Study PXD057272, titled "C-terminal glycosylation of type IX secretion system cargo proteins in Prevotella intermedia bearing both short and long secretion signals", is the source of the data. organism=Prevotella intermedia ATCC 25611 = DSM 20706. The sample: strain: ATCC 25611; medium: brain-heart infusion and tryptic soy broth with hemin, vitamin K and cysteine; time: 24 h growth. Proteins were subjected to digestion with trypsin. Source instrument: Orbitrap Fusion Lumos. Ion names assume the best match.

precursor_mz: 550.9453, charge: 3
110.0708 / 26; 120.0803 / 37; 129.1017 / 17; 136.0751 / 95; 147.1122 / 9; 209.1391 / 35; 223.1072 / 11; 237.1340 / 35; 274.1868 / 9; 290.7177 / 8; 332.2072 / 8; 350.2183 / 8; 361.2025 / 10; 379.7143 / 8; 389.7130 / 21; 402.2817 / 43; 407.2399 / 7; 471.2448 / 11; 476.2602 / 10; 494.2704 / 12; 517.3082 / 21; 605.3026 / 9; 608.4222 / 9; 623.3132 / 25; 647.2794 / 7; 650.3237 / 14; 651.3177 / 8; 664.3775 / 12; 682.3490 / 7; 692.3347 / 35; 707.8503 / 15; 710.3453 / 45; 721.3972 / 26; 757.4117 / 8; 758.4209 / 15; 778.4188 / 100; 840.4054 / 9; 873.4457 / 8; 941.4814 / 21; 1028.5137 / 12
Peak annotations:
| m/z | ion |
|---|---|
| 110.0708 | H immonium |
| 120.0803 | F immonium |
| 129.1017 | y_1-H2O |
| 136.0751 | Y immonium |
| 147.1122 | y_1 |
| 209.1391 | a_2 |
| 237.1340 | b_2 |
| 332.2072 | b_3-H2O |
| 350.2183 | b_3 |
| 361.2025 | y_6²⁺ |
| 389.7130 | y_7²⁺ |
| 402.2817 | y_3 |
| 407.2399 | b_4 |
| 471.2448 | y_8²⁺ |
| 476.2602 | b_5-H2O |
| 494.2704 | b_5 |
| 517.3082 | y_4 |
| 605.3026 | b_6-H2O |
| 623.3132 | b_6 |
| 664.3775 | y_5 |
| 682.3490 | a_7 |
| 692.3347 | b_7-H2O |
| 707.8503 | y_13²⁺ |
| 710.3453 | b_7 |
| 721.3972 | y_6 |
| 778.4188 | y_7 |
| 941.4814 | y_8 |
| 1028.5137 | y_9 |
Matches:
* HVLGSESYGGFDVRK: near certain
Modifications: none; Molecular formula: C73H111N21O23; Calculated mass: 1649.8162 Da; Precursor mass error: -1.3 ppm; Precursor neutral mass: 1649.814 Da; Residues whose order the peaks leave open: H1-V2, V13-R14